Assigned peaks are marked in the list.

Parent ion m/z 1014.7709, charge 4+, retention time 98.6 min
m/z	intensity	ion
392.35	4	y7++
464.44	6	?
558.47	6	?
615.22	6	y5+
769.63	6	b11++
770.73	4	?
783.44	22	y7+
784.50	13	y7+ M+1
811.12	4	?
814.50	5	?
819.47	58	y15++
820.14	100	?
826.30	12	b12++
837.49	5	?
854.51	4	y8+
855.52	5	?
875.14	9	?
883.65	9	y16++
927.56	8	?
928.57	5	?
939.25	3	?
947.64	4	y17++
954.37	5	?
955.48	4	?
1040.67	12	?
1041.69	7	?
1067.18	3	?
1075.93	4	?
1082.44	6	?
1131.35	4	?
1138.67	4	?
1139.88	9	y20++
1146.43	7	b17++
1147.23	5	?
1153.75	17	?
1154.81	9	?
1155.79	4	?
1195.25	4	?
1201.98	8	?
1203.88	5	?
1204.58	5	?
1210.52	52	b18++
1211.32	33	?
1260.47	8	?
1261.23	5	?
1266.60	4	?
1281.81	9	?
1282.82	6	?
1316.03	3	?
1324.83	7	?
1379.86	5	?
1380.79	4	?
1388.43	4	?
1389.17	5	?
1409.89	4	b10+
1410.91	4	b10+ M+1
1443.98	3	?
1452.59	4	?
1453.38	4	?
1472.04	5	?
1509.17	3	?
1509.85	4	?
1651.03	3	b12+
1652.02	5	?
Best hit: AQQEQLLLQK(+229.16)QLQQQQQQPPSQLC(+57.02)TAPASSHER (confidence 0.90)
Precursor mass error: -6.5 ppm
Share of listed intensity explained: 36%
Bonds covered: 10 of 32
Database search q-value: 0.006
Order not fixed by the main ion series: A1-K10, P19-T25, P27-A28, S29-R33

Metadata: Sample source (organism): Homo sapiens. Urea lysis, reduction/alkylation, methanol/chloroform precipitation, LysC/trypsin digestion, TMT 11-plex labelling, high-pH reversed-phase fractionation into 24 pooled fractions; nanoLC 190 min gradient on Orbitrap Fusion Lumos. Conditions of this sample: run type: fraction series; strain: Jurkat; material: cells; health: T-cell acute lymphoblastic leukemia cell line; time: 4 hours; tmt channels: vehicle (DMSO) x3, ALV1 1 µM, ALV2 1 µM; fraction: 16. Protease for the digest: trypsin. Data were collected with CID fragmentation on Orbitrap Fusion Lumos. Fragment m/z values are accurate only to about 0.5.